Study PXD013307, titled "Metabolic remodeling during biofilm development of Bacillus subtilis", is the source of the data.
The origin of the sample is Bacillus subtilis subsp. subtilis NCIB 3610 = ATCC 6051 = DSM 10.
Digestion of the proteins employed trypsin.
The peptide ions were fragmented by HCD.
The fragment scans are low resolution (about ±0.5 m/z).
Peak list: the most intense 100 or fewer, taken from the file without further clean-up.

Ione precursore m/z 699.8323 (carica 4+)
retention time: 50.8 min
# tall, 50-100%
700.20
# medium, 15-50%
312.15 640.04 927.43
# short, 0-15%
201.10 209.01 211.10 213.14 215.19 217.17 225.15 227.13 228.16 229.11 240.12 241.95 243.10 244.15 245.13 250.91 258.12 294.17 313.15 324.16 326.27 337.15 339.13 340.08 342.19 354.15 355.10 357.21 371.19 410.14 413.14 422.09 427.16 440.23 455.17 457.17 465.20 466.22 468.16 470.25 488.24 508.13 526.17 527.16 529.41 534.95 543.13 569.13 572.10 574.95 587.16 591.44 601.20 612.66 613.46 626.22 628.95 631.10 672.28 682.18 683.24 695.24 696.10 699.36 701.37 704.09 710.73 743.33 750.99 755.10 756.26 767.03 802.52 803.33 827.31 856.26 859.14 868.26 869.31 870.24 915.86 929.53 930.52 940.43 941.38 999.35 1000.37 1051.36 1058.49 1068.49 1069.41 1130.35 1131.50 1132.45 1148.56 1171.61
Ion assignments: a2 (215.19), b2 (243.10), y2-H2O (294.17), y2 (312.15), y3-NH3 (410.14), y3 (427.16), b4-H2O (455.17), y4 (526.17), y4 isotope (527.16), b9++ (574.95), y10++ (591.44), y11++ (640.04), y12++ (704.09), b14-H2O++ or b14-NH3++ (856.26), y7 (869.31), y7 isotope (870.24), y8 (940.43), y8 isotope (941.38), b8-H2O (999.35), b8-H2O isotope (1000.37), y9 (1068.49), y9 isotope (1069.41), b9-H2O (1130.35), b9-H2O isotope (1131.50)
Best candidate: ELDDYHLMMIEQPLQADDIVDHR
Posterior probability: 99%
Other candidates: none close
Modified residues: none
Monoisotopic mass: 2795.2895 Da
Intensity explained: 31%
Backbone bonds with an ion: 11 of 22
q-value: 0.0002
Order not fixed by the main ion series: E1-L2, D3-M9, I10-E11, D17-I19, H22-R23